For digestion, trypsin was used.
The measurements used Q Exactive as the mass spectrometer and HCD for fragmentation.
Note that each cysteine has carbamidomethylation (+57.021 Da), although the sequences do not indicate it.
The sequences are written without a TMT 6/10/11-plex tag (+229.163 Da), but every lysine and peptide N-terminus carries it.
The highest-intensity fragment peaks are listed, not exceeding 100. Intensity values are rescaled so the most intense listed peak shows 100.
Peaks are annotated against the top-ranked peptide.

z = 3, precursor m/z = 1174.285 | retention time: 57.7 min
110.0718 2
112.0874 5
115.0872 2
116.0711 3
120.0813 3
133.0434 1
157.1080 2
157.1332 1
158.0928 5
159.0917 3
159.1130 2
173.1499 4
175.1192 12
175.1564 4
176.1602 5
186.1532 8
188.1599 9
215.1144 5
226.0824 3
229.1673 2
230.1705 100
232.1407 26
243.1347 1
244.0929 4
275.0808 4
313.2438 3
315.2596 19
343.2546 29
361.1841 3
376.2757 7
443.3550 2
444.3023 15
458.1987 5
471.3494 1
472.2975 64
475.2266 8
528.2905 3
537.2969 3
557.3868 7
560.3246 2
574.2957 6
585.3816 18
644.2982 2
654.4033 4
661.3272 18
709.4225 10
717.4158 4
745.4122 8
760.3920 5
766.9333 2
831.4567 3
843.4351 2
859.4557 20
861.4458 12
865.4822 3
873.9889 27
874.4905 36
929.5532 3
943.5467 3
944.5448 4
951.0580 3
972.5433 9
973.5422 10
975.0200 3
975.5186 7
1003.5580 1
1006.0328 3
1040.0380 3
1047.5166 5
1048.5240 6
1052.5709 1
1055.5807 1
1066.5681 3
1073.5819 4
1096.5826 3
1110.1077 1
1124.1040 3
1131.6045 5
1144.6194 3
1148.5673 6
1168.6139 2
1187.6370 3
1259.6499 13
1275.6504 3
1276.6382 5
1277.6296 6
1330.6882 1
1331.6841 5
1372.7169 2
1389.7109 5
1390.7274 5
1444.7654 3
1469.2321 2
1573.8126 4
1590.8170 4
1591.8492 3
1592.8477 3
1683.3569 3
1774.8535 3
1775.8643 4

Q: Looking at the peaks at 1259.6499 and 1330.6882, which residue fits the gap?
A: Between the peaks lies a gap of 71.0383, matching alanine (A), for which the residue mass is 71.0371.

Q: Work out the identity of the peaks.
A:
* 175.12 = y1
* 232.14 = y2
* 361.18 = y3
* 475.23 = y4
* 574.30 = y5
* 661.33 = y6
* 760.39 = y7
* 861.45 = y8
* 1047.52 = y9
* 1148.57 = y10
* 1276.64 = y11
* 1389.71 = y12
* 873.99 = y13++
* 975.02 = y15++
* 1131.60 = y18++
* 343.25 = b1
* 472.30 = b2
* 585.38 = b3
* 745.41 = b4
* 859.46 = b5
* 972.54 = b6
* 1073.58 = b7
* 1144.62 = b8
* 1259.65 = b9
* 1330.69 = b10
* 1066.57 = b15++
* 157.11 = y1-H2O
* 158.09 = y1-NH3
* 215.11 = y2-NH3
* 458.20 = y4-NH3
* 644.30 = y6-NH3
* 843.44 = y8-H2O
* 865.48 = y13-NH3++
* 1055.58 = b7-H2O
* 1372.72 = b20-NH3++
* 315.26 = a1
* 444.30 = a2
* 557.39 = a3
* 717.42 = a4
* 831.46 = a5
* 944.54 = a6
* 1168.61 = precursor-NH3+++
* 226.08 = NE-H2O internal
* 243.13 = EI internal
* 244.09 = NE internal
* 275.08 = CN internal
* 443.36 = KL-CO internal
* 471.35 = KL internal
* 560.32 = SDK internal
* 112.09 = R-NH3 immonium
* 133.04 = C(cam) immonium
* 159.09 = W immonium
* 230.17 = whole tag
* 874.49 = y13++ iso1
* 973.54 = b6 iso1
* 975.52 = y15++ iso1
* 1048.52 = y9 iso1

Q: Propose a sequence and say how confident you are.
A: LEICNLTADALESDKLQTWTVSVNEGR (secure, 99%)

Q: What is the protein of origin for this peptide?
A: Calpain-3 (Capn3, Q64691), residues 411 to 437.

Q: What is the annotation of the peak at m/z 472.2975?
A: Peak at m/z 472.2975, assigned b2: the first 2 residues (LE), charge 1+.

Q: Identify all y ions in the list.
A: y1, y2, y3, y4, y5, y6, y7, y8, y9, y10, y11, y12, y13, y15 and y18.